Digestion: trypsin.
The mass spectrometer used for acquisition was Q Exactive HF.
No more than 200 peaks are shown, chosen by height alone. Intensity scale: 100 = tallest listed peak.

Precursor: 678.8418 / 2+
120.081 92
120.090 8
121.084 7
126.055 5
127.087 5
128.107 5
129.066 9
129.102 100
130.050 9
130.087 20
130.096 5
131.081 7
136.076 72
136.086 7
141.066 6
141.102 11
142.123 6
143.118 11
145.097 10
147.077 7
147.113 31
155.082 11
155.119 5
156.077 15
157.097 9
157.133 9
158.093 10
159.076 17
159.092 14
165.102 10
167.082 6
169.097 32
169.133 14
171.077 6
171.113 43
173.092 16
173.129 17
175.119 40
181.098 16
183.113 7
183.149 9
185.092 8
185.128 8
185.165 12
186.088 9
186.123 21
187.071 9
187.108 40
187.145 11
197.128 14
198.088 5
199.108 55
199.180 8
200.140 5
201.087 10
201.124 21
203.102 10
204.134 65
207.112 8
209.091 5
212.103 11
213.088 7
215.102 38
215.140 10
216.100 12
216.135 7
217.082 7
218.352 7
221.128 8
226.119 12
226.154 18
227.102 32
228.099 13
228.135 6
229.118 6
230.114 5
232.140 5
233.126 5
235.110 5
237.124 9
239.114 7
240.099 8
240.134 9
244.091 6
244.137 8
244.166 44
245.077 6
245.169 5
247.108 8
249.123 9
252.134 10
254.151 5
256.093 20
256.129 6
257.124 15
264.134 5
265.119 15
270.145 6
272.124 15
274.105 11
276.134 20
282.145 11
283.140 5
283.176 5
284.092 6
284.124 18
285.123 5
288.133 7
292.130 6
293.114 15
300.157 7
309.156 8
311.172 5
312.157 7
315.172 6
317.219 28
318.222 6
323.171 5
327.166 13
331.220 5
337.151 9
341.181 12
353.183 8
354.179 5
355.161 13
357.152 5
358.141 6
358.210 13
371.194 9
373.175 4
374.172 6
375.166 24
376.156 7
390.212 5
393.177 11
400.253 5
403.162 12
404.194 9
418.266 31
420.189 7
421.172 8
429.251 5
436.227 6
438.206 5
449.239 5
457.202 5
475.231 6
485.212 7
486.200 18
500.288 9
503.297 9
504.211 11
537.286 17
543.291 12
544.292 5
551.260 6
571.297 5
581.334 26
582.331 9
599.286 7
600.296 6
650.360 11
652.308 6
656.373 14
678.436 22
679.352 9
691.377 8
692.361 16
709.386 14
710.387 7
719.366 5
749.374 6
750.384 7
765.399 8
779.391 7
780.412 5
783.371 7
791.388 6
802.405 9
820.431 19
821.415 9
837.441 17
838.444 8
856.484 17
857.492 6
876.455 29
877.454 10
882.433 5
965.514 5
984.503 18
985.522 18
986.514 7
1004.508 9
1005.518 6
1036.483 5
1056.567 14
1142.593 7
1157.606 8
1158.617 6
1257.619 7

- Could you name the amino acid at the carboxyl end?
  The residue is lysine (K).

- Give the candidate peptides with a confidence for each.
  VDGTFQQYTIGK, probability 0.99

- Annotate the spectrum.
  120.08 (immonium F), 121.08 (immonium F isotope), 129.10 (y1-H2O), 130.09 (y1-NH3), 136.08 (immonium Y), 147.11 (y1), 186.12 (y2-H2O), 187.11 (a2), 204.13 (y2), 215.10 (b2), 256.09 (int. DGT-H2O), 272.12 (b3), 274.11 (int. DGT), 317.22 (y3), 318.22 (y3 isotope), 355.16 (b4-H2O), 373.18 (b4), 375.17 (int. QYT-H2O), 393.18 (int. QYT), 400.25 (y4-H2O), 404.19 (int. FQQ), 418.27 (y4), 420.19 (int. QQY), 421.17 (int. DGTF), 543.29 (y9(2+)), 581.33 (y5), 691.38 (y6-H2O), 692.36 (y6-NH3), 709.39 (y6), 710.39 (y6 isotope), 820.43 (y7-NH3), 837.44 (y7), 838.44 (y7 isotope), 984.50 (y8), 1142.59 (y10), 1257.62 (y11)

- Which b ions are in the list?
  b2, b3 and b4.

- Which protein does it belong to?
  alcohol dehydrogenase (Aud_009648, A0A8E0R290, Aspergillus udagawae), residues 125 to 136 (not unique: other genes encoding it, 4).

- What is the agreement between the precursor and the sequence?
  The calculated m/z comes out at 678.8433, for an error of -2.3 ppm.